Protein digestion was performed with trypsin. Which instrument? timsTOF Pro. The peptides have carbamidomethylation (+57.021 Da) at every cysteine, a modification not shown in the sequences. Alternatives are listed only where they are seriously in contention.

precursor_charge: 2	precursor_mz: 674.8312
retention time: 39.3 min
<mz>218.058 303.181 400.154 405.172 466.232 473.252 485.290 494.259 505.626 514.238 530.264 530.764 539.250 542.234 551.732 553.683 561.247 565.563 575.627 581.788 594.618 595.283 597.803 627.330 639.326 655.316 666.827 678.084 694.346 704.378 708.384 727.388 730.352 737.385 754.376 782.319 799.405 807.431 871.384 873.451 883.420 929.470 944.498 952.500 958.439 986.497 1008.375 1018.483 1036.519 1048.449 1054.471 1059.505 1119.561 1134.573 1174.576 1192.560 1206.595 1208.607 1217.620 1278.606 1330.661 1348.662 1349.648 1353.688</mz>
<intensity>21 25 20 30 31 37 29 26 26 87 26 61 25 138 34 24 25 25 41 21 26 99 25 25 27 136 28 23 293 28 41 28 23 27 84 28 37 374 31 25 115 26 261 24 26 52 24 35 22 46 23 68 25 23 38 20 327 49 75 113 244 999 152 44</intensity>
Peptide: AAFDHIVEYQR
Estimated confidence: 99%
Other candidates: none found
PTMs: none
Molecular formula: C61H89N17O18
Error: -6.9 ppm
Explained intensity: 63%
Cleavages seen: 10 of 10
Observed mass: 1347.648 Da
Order not shown by the fragments: none
Fragment matches: y2 at 303.181; b4 at 405.172; y3 at 466.232; a5 at 514.238; y8 2+ at 530.264; b5 at 542.234; y4 at 595.283; y10 2+ at 639.326; b6 at 655.316; y5 at 694.346; b7 at 754.376; y6 at 807.431; b8 at 883.420; y7 at 944.498; y8 at 1059.505; b10 at 1174.576; y9 at 1206.595; precursor at 1348.662